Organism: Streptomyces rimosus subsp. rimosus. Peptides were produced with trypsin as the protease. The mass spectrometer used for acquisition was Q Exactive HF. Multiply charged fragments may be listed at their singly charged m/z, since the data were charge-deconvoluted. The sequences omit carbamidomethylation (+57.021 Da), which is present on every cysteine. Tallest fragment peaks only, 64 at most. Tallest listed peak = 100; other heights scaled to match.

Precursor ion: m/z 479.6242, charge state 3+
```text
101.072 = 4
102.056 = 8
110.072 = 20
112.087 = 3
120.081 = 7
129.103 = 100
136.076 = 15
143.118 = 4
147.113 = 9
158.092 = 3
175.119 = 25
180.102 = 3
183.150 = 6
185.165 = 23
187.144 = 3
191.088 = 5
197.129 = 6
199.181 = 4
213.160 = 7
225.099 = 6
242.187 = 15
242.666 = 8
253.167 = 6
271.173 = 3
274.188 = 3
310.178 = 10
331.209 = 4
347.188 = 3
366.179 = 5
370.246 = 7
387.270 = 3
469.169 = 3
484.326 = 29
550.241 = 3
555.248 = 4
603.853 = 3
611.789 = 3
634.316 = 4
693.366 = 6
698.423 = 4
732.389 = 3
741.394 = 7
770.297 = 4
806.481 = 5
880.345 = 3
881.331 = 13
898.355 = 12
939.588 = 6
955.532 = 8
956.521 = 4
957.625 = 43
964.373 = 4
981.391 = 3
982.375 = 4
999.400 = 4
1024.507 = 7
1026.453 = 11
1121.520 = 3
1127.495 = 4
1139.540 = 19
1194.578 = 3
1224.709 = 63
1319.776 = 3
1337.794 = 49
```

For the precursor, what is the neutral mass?
Multiplying (m/z − 1.00728) by 3 gives a neutral mass of 1435.851 Da.

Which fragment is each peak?
102.056 imm E, 112.087 imm R-NH3, 158.092 y1-NH3, 175.119 y1, 185.165 a2, 213.160 b2, 242.666 y4^2, 274.188 y2, 370.246 y3-NH3, 387.270 y3, 484.326 y4, 603.853 y11-H2O^2, 955.532 y9, 1224.709 y11, 1319.776 y12-H2O, 1337.794 y12

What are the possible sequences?
VLLRPSGTEPLVR (prob. 99%)